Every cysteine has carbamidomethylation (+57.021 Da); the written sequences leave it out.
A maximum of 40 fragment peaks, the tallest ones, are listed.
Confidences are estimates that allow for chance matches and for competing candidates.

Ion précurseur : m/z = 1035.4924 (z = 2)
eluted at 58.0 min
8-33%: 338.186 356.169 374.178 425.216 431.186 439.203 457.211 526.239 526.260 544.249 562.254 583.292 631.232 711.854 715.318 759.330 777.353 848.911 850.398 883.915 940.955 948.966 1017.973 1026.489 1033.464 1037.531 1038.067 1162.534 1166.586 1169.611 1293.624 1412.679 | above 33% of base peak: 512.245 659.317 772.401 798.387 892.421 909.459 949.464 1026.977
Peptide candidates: {"[+42.0106]-MLSTSSQQQQHLFSSYR": "99%"}
PTMs: acetylation on the N-terminus; Formula: C88H136N26O30S; Theoretical neutral mass: 2068.9636 Da; Precursor error: +3.2 ppm; Cleavages seen: 14 of 16; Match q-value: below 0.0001
Labelled peaks:
* 338.186 = y2
* 425.216 = y3
* 512.245 = y4
* 659.317 = y5
* 772.401 = y6
* 909.459 = y7
* 1037.531 = y8
* 583.292 = y9²⁺
* 1293.624 = y10
* 798.387 = y13²⁺
* 848.911 = y14²⁺
* 892.421 = y15²⁺
* 948.966 = y16²⁺
* 374.178 = b3
* 562.254 = b5
* 777.353 = b7
* 1033.464 = b9
* 883.915 = y15-NH3²⁺
* 356.169 = b3-H2O
* 457.211 = b4-H2O
* 544.249 = b5-H2O
* 759.330 = b7-H2O
* 1026.489 = precursor-H2O²⁺
* 1026.977 = precursor-NH3²⁺
* 949.464 = y16²⁺ M+1

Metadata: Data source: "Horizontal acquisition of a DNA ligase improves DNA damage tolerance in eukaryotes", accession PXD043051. Organism of origin: Adineta vaga. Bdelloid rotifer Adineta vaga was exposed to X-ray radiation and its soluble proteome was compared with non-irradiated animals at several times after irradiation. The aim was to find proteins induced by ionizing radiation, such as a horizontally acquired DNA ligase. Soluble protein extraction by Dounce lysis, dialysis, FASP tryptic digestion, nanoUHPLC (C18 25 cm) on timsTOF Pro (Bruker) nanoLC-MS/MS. Sample details: material: whole animal soluble protein extract. The protease here was trypsin. Acquired on timsTOF Pro.